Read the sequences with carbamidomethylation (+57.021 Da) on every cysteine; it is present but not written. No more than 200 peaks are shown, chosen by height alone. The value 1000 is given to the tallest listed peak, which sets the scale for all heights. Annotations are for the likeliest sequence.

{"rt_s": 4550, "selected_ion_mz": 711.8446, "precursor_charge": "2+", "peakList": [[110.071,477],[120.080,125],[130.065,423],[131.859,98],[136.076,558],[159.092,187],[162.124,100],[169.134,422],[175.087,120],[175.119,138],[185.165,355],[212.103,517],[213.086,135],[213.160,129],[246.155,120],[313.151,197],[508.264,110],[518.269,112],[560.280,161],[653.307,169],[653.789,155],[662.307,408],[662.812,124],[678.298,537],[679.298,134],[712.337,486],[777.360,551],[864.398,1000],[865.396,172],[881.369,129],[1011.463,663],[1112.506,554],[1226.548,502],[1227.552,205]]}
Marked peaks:
  175.119 y1 +R
  518.269 y4 +TNQ
  678.298 y5 +C
  777.360 y6 +V
  864.398 y7 +S
  1011.463 y8 +F
  1112.506 y9 +T
  1226.548 y10 +N
  662.307 y11++ +P
  653.307 y11-H2O++
  653.789 y11-NH3++
  169.134 a2
  212.103 internal PN
  313.151 internal PNT
  120.080 imm(F)
  662.812 y11++ iso1
  679.298 y5 iso1
  865.396 y7 iso1
  1227.552 y10 iso1
Leading candidate: VPNTFSVCTNQR
Match probability: 0.99
Mods: only the fixed ones
Molecular formula: C59H95N19O20S
Share of listed intensity explained: 65%
Cleavages seen: 9 of 11
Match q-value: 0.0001
Taxon: Caenorhabditis elegans
Order not shown by the fragments: T9-Q11

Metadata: Material from Caenorhabditis elegans was analysed. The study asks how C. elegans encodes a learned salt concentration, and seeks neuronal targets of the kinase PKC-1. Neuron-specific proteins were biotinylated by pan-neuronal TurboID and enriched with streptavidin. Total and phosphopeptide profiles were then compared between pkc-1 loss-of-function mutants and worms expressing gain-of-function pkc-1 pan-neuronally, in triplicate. Sample details: material: whole animals, neuronal proteins labelled by TurboID; genotype: pkc-1(nj3) loss of function; pan-neuronal TurboID; time: young adult; extract: streptavidin-enriched proteins, total peptides. Proteins were proteolysed with trypsin. Mass spectrometer: Q Exactive HF. Fragmentation method: HCD.